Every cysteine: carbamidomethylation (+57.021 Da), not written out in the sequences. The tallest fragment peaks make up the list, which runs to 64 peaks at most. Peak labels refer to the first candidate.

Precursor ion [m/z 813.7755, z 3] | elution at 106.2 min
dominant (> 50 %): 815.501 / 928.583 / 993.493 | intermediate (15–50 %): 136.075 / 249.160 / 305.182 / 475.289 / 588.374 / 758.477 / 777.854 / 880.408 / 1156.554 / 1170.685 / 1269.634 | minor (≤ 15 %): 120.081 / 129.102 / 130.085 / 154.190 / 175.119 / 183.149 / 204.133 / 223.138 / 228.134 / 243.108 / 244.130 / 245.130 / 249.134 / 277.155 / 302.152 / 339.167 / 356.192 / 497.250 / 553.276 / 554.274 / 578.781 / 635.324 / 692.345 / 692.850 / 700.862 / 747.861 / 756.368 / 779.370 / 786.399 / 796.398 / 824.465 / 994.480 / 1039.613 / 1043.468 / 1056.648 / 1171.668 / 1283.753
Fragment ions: 204.13 is y2 +GK, 305.18 is y3 +T, 475.29 is y5 +GL, 588.37 is y6 +L, 758.48 is y8 +GI, 815.50 is y9 +G, 928.58 is y10 +L, 1056.65 is y11 +Q, 1170.69 is y12 +N, 129.10 is b2 2+ +KK, 244.13 is b4 2+ +DD, 880.41 is b7 +TEY, 993.49 is b8 +I, 497.25 is b8 2+, 1156.55 is b9 +Y, 578.78 is b9 2+, 1269.63 is b10 +L, 635.32 is b10 2+, 692.35 is b11 2+ +N, 756.37 is b12 2+ +Q, 130.09 is y1-NH3, 1039.61 is y11-NH3, 747.86 is b12-NH3 2+, 228.13 is internal LN, 243.11 is internal NQ, 249.16 is internal YI-CO, 277.16 is internal YI, 356.19 is internal LNQ, 136.08 is immonium Y, 692.85 is b11 2+ isotope
Possible sequences:
- KKDDTEYIYLNQLGGILGLTGK (secure, 99%)
Modifications: none; Molecular formula: C110H179N27O35; Cleavages seen: 14 of 21; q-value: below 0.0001; Observed mass: 2438.305 Da

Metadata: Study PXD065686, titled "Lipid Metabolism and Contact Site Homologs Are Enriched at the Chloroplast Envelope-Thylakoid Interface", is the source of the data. The sample comes from Lathyrus oleraceus. Conditions of this sample: material: chloroplast membrane fraction; extract: sucrose gradient membrane fraction, in-gel tryptic digest. Cleaved with trypsin. Spectrometer: Orbitrap Eclipse.